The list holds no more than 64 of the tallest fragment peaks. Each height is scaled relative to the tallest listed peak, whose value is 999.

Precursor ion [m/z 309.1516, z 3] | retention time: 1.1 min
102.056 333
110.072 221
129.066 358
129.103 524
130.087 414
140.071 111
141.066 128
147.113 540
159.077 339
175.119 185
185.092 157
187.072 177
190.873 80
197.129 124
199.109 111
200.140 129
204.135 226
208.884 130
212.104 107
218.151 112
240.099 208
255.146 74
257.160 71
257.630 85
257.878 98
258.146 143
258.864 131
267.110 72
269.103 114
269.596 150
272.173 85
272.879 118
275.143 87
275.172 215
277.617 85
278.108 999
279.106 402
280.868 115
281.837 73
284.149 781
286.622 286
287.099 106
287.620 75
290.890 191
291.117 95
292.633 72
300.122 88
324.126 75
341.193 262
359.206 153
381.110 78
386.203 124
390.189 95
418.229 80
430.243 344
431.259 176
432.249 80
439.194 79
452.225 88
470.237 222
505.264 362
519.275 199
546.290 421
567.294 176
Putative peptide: EQTPEHGK
Confidence: 0.99
Mods: none
Chemical formula: C38H60N12O15
Calculated monoisotopic mass: 924.4301 Da
Precursor error: +3.1 ppm
Bond coverage: 5 of 7
Source protein: Ribosomal L1 domain-containing protein 1 (RSL1D1, O76021)
Residues: 338-345
Measured neutral mass: 924.433 Da
Residues the ladder does not order: E1-T3
Fragment assignments: y5++ 284.15 | y1+ 147.11 | y1-H2O+ 129.10 | y1-NH3+ 130.09 | a1+ 102.06 | y3+ 341.19 | y2+ 204.14 | y4+ 470.24 | immonium H 110.07 | b2-H2O+ 240.10 | y5+ 567.29 | y7-NH3++ 390.19 | y4-H2O+ 452.23 | y5-H2O++ 275.14

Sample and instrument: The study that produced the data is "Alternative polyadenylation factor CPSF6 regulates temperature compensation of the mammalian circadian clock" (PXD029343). The sample comes from Homo sapiens. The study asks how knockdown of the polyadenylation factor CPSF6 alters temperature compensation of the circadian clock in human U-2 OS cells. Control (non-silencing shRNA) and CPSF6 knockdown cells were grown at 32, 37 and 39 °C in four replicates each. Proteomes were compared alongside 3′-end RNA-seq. Recorded for this sample: strain: U-2 OS; material: cells. Proteolysis: trypsin. Tandem mass spectra were obtained on Q Exactive HF by means of HCD fragmentation.